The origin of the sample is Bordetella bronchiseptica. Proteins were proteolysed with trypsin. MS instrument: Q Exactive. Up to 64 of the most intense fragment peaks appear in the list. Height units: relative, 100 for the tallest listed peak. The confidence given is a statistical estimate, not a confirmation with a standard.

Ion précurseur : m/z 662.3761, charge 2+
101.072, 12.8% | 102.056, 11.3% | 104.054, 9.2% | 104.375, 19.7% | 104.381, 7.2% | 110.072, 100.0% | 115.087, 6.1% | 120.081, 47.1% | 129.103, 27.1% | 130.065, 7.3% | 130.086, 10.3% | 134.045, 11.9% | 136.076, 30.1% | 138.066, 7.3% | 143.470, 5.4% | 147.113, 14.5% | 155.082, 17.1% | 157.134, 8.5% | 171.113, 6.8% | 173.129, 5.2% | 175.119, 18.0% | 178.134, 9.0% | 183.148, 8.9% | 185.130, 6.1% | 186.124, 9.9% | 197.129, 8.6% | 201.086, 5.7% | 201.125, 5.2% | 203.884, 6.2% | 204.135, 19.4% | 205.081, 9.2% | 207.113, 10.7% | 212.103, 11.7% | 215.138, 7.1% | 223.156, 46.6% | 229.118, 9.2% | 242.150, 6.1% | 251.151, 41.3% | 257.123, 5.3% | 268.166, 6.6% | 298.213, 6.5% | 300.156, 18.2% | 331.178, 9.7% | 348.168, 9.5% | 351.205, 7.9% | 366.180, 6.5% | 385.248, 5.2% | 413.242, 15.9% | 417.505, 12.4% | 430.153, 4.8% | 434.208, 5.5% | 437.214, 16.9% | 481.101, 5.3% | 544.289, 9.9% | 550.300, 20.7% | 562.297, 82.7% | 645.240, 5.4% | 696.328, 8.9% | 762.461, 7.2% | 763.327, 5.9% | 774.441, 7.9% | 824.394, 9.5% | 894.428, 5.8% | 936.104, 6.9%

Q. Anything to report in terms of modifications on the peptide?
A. None.

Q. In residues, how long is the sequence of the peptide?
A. Length: 13 residues.

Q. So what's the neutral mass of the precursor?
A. Using (m/z − 1.00728) × 2, the mass is 1322.738 Da.

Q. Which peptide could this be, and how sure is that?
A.
1. HLDAILVPGGFGK | 99%

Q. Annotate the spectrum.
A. 110.072 immonium H, 120.081 immonium F, 129.103 y1-H2O, 130.086 y1-NH3, 147.113 y1, 155.082 int PG, 157.134 int AI-CO, 185.130 int AI, 186.124 y2-H2O, 197.129 int VP, 201.125 int LD-CO, 204.135 y2, 212.103 int PGG, 223.156 a2, 229.118 int LD, 251.151 b2, 298.213 int AIL, 300.156 int LDA, 348.168 b3-H2O, 351.205 y3, 366.180 b3, 413.242 int LDAI, 437.214 b4, 550.300 b5, 562.297 y6, 762.461 b7, 774.441 y8

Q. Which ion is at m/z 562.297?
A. The identity of the m/z 562.297 peak is y6: the last 6 residues (PGGFGK), charge 1+.

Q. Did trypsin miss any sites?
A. There are none.

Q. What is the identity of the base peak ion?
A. For m/z 110.072, the assignment is immonium H: the immonium ion of histidine.

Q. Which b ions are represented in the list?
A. b2, b3, b4, b5 and b7.